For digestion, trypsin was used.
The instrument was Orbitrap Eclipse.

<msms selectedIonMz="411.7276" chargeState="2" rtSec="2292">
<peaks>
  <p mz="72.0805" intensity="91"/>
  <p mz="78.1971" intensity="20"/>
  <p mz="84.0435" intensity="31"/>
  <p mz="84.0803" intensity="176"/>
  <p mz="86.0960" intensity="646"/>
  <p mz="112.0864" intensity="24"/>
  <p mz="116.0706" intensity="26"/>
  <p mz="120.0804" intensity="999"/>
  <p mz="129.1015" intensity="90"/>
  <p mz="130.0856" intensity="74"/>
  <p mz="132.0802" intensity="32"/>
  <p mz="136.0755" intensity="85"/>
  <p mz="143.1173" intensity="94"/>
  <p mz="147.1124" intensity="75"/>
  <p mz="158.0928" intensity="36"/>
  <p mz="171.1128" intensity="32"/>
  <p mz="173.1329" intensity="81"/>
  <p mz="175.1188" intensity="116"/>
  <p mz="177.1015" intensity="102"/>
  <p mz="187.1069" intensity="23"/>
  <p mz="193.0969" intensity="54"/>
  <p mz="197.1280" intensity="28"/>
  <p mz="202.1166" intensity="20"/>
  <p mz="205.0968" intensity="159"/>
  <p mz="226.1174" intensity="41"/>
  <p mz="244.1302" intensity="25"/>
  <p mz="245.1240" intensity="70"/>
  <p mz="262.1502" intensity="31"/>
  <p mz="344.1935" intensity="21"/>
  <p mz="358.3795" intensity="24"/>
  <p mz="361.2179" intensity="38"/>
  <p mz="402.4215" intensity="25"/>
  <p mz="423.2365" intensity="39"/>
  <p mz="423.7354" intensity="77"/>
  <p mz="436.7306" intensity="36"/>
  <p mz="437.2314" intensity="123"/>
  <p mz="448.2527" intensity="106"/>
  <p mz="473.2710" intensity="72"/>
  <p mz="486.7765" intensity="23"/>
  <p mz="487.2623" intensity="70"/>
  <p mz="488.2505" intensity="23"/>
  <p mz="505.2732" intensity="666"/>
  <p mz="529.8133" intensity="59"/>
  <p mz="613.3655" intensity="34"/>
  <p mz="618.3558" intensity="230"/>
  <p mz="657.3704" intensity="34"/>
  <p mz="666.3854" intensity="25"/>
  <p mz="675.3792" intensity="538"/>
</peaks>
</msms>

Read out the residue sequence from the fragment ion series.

Precursor (2+) at m/z 411.7276: neutral mass 821.441 Da.

Stepping through the y ions from the C-terminus, beginning from water plus a proton (19.018):
y1 175.1188: +156.1010 = R
y2 262.1502: +87.0314 = S
y3 361.2179: +99.0677 = V
y4 448.2527: +87.0348 = S
y5 505.2732: +57.0205 = G
y6 618.3558: +113.0826 = L/I
y7 675.3792: +57.0234 = G
Gap between the last y ion and the whole peptide (MH+): 147.07 = F

The matched sequence, FGLGSVSR, has a theoretical mass of 821.440 Da. These steps cannot tell L from I.

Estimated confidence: high
Assigned peaks:
  175.1188 y(1)+ +R
  262.1502 y(2)+ +S
  361.2179 y(3)+ +V
  448.2527 y(4)+ +S
  505.2732 y(5)+ +G
  618.3558 y(6)+ +L
  675.3792 y(7)+ +G
  205.0968 b(2)+ +FG
  158.0928 y(1)-NH3+
  245.1240 y(2)-NH3+
  344.1935 y(3)-NH3+
  487.2623 y(5)-H2O+
  488.2505 y(5)-NH3+
  657.3704 y(7)-H2O+
  177.1015 a(2)+
  143.1173 internal GL-CO
  171.1128 internal GL
  187.1069 internal SV
  226.1174 internal GSV-H2O
  244.1302 internal GSV
  72.0805 imm V
  86.0960 imm L/I
  112.0864 imm R-NH3
  120.0804 imm F